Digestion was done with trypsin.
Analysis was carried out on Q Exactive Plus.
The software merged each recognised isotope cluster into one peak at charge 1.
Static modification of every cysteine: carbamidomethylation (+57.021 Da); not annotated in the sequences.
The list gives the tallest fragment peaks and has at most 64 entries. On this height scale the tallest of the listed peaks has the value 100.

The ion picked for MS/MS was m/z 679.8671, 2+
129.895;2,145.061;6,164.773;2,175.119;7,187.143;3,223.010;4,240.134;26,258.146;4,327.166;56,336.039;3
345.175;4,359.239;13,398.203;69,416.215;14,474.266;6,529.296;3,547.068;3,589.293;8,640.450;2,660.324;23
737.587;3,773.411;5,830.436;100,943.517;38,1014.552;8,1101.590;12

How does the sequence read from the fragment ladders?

Neutral precursor mass: 1357.720 Da, from m/z 679.8671 at charge 2+.

y ions read from the C-terminal end; the starting point is water plus a proton (19.018):
y1 175.119: +156.101 = R
y3 359.239: +184.120 = tentatively A + L/I, order unknown
y4 474.266: +115.027 = D
y5 589.293: +115.027 = D
y6 660.324: +71.031 = A
y7 773.411: +113.087 = L/I
y8 830.436: +57.025 = G
y9 943.517: +113.081 = L/I
y10 1014.552: +71.035 = A
y11 1101.590: +87.038 = S
Delta mass, final y ion to intact peptide (MH+): 257.14 = tentatively E + K, or R + T, order unknown

b series, reading in from the N-terminus, initial value a proton (1.007):
b? 145.061: +144.054 = tentatively G + S, order unknown
b? 258.146: +113.085 = L/I
b? 345.175: +87.029 = S
b? 416.215: +71.040 = A
b? 529.296: +113.081 = L/I

These steps get as far as [144.054 Da]LSALGLADD[184.120 Da]R, leaving the gaps open. L stands for leucine or isoleucine, which have the same mass.

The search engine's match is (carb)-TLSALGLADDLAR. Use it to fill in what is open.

144.054 Da is (carb)-T, whose residues add up to 144.053.
184.120 Da is LA, whose residues add up to 184.121.
Its calculated mass is 1357.720 Da, and the precursor gives 1357.720.

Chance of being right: 90%
Labelled peaks:
  145.061 b1
  175.119 y1
  240.134 b2-H2O
  258.146 b2
  327.166 b3-H2O
  345.175 b3
  359.239 y3
  398.203 b4-H2O
  416.215 b4
  474.266 y4
  529.296 b5
  589.293 y5
  660.324 y6
  773.411 y7
  830.436 y8
  943.517 y9
  1014.552 y10
  1101.590 y11